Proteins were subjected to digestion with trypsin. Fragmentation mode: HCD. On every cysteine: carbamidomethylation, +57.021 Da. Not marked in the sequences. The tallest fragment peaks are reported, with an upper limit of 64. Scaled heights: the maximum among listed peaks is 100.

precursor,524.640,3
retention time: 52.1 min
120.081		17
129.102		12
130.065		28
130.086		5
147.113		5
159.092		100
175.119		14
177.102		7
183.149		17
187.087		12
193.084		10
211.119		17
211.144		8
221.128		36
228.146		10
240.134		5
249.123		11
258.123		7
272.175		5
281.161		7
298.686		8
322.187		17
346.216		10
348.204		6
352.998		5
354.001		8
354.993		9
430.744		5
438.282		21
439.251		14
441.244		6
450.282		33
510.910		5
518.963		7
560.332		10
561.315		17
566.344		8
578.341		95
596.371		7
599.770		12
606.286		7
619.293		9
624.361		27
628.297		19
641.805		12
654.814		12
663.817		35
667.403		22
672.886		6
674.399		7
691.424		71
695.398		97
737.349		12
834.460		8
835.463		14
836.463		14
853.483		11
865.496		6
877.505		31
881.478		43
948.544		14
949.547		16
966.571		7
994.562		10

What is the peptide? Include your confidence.
- ARPLWAWLQKFR (confidence 0.90)

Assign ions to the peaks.
120.081 is F immonium, 159.092 is W immonium, 175.119 is y1, 183.149 is internal PL-CO, 211.119 is b2-NH3, 211.144 is internal PL, 228.146 is b2, 258.123 is internal WA, 281.161 is y4-NH3++, 322.187 is y2, 346.216 is y5++, 348.204 is b6++, 430.744 is y6-NH3++, 438.282 is b4, 439.251 is y6++, 441.244 is b7++, 450.282 is y3, 518.963 is precursor-NH3+++, 560.332 is y4-H2O, 561.315 is y4-NH3, 578.341 is y4, 596.371 is a5, 624.361 is b5, 667.403 is a6, 672.886 is y10++, 674.399 is y5-NH3, 691.424 is y5, 695.398 is b6, 853.483 is a7, 877.505 is y6, 881.478 is b7, 948.544 is y7, 949.547 is y7 isotope, 966.571 is a8, 994.562 is b8

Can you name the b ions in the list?
b2, b4, b5, b6, b7 and b8.

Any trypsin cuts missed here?
Uncut after K10; total 1.

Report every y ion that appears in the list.
y1, y2, y3, y4, y5, y6, y7 and y10.

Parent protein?
Reticulon-4 receptor (RTN4R, Q9BZR6), residues 268 to 279.